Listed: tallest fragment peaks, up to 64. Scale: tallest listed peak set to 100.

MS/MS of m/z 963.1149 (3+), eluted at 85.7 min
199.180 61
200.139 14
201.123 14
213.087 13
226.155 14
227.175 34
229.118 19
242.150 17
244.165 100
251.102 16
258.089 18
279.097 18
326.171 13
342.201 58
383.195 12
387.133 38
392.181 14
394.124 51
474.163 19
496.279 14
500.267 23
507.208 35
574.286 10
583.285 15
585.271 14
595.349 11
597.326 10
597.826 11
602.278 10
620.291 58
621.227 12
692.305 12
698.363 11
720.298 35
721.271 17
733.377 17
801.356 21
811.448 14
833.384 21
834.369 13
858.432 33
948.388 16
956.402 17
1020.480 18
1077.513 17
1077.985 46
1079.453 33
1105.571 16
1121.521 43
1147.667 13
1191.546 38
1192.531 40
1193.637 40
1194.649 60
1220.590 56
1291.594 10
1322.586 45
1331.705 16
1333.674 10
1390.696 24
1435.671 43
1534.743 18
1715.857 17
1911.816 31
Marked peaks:
* 244.165 = y2+ +PK
* 583.285 = y5+ +HSD
* 801.356 = y7+ +SM
* 1191.546 = y10+ +NLY
* 1322.586 = y11+ +M
* 1435.671 = y12+ +I
* 1534.743 = y13+ +V
* 1077.985 = y18++
* 227.175 = b2+ +LL
* 342.201 = b3+ +D
* 620.291 = b5+ +YD
* 733.377 = b6+ +I
* 226.155 = y2-H2O+
* 602.278 = b5-H2O+
* 199.180 = a2+
* 326.171 = internal DIP
* 387.133 = internal PC[Carbamidomethyl]E
* 392.181 = internal LDY
* 394.124 = internal DYD
* 474.163 = internal PC[Carbamidomethyl]ES
* 507.208 = internal LDYD
* 720.298 = internal PC[Carbamidomethyl]ESFV
Proposed peptides:
1) LLDYDIPC[Carbamidomethyl]ESFVIMNLYSMHSDPK (confidence 99%)
PTMs: carbamidomethylation on C8
Theoretical neutral mass: 2886.3278 Da
Precursor error: -1.7 ppm
Intensity explained: 48%
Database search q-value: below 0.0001
Protein match: Retinoid-inducible serine carboxypeptidase (A0A7M7Q0L0)
Location: 381-404
Measured neutral mass: 2886.323 Da
Order taken from the database: Y4-D5, P7-F11, N15-Y17, S18-M19, H20-D22, P23-K24

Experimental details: Biological source: Nasonia vitripennis. The digestion used trypsin. Measured on Q Exactive HF.